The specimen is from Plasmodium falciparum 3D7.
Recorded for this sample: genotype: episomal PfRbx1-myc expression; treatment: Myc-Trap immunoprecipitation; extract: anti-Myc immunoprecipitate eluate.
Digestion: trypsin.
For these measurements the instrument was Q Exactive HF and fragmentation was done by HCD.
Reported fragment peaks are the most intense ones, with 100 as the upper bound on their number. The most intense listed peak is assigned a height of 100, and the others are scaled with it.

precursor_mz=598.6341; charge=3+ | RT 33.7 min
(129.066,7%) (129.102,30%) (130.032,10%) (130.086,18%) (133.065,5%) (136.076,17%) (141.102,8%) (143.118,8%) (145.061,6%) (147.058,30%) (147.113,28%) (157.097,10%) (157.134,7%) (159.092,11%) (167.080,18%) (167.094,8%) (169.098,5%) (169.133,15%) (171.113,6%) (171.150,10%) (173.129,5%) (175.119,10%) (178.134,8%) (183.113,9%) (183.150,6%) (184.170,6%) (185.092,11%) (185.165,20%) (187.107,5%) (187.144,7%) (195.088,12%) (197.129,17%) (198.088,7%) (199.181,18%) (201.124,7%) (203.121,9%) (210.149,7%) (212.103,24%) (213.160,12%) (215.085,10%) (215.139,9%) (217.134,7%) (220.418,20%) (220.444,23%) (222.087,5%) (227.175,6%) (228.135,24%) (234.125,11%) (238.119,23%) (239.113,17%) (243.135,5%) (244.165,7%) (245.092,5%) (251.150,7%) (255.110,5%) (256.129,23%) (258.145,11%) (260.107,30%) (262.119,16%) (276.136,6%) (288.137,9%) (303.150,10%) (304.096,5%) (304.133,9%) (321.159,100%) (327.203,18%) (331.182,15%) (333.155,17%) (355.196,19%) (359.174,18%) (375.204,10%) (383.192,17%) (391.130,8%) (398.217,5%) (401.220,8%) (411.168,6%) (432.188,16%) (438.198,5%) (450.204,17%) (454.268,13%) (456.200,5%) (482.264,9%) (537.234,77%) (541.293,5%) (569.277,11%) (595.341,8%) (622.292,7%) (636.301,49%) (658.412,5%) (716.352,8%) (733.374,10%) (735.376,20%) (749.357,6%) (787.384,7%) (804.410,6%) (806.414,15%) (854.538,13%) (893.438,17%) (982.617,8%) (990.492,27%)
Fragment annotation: 147.113 -> y1 | 321.159 -> y2 | 450.204 -> y3 | 537.234 -> y4 | 636.301 -> y5 | 735.376 -> y6 | 806.414 -> y7 | 893.438 -> y8 | 990.492 -> y9 | 129.066 -> b2 | 260.107 -> b3 | 359.174 -> b4 | 733.374 -> b7 | 804.410 -> b8 | 129.102 -> y1-H2O | 130.086 -> y1-NH3 | 303.150 -> y2-H2O | 304.133 -> y2-NH3 | 432.188 -> y3-H2O | 569.277 -> b6-NH3 | 716.352 -> b7-NH3 | 787.384 -> b8-NH3 | 331.182 -> a4 | 238.119 -> APS-H2O internal | 256.129 -> APS internal | 258.145 -> SAV internal | 288.137 -> GMV internal | 327.203 -> VLN internal | 333.155 -> NFA internal | 355.196 -> PSAV internal | 375.204 -> LNF internal | 391.130 -> SEC[Propionamide] internal | 401.220 -> GMVL internal | 454.268 -> PSAVV internal
Possible sequences: {"AGMVLNFAPSAVVSEC[Propionamide]K": "probable, 90%"}
Modified residues: propionamide on C16
Theoretical neutral mass: 1792.8852 Da
Precursor mass error: -2.6 ppm
Intensity explained: 51%
Bonds covered: 13 of 16
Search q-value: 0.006
Protein match: Elongation factor 1-alpha (PF3D7_1357000, Q8I0P6)
Species: Plasmodium falciparum
Order taken from the database: A1-G2, L5-F7